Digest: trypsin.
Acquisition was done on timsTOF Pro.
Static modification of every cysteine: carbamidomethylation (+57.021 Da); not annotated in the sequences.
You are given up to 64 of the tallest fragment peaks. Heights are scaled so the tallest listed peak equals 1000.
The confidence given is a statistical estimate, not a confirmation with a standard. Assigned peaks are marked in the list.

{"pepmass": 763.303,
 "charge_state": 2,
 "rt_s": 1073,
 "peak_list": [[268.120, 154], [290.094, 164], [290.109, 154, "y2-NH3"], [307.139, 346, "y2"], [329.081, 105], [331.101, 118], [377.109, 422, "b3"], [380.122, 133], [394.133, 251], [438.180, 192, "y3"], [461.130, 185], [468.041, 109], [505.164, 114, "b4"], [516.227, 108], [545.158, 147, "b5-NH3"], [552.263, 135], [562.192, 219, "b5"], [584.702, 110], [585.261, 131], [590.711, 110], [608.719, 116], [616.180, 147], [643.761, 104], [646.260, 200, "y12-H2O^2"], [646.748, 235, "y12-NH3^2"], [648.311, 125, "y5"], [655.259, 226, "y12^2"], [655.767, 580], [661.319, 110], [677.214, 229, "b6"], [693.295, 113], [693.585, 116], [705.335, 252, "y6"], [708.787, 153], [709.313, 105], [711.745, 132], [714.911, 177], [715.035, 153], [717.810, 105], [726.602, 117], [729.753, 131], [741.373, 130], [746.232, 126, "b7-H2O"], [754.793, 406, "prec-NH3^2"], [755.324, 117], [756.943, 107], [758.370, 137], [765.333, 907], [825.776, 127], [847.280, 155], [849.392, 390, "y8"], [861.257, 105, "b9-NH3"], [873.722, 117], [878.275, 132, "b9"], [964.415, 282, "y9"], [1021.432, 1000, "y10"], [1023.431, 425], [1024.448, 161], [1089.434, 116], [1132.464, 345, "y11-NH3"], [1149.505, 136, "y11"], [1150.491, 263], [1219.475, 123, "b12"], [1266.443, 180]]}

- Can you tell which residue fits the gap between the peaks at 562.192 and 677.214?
  The gap comes to 115.022. The residue that fits is aspartate (D), residue mass 115.027.

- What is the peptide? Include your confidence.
  DTCQGDSGGPLMCK (0.99)

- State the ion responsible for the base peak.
  The m/z 1021.432 peak is y10, meaning the last 10 residues (GDSGGPLMCK), charge 1+.

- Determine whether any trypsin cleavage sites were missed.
  No missed sites.

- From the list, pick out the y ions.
  y2, y3, y5, y6, y8, y9, y10, y11 and y12.

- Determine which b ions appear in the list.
  b3, b4, b5, b6, b9 and b12.